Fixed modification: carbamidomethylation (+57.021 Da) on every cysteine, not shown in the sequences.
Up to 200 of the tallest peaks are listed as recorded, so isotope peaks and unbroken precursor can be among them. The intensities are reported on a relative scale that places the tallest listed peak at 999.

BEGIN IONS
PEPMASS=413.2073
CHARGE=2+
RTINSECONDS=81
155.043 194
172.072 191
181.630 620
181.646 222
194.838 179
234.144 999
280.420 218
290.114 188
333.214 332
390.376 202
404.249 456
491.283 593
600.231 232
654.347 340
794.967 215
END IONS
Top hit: GNYSAVSK - firm, 99%
Formula: C35H56N10O13
Calculated mass: 824.4028 Da
Explained intensity: 60%
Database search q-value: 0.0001
Protein's organism: Saccharomyces cerevisiae
Neutral mass: 824.400 Da
Residues the ladder does not order: G1-N2, S7-K8
Ion assignments: 234.14 [y2] | 333.21 [y3] | 404.25 [y4] | 491.28 [y5] | 654.35 [y6] | 172.07 [b2] | 155.04 [b2-NH3]

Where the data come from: Species sampled: Saccharomyces cerevisiae. The study asks which proteins, especially retromer cargoes, accumulate in the vacuole when the retromer subunit Vps35 is missing. Vacuoles were isolated from wild-type and vps35 deletion budding yeast grown to stationary phase and compared by label-free proteomics. Conditions of this sample: strain: BY4741; material: isolated vacuoles; genotype: vps35 deletion; time: stationary phase. For digestion, trypsin was used. These are HCD spectra acquired on Orbitrap Eclipse.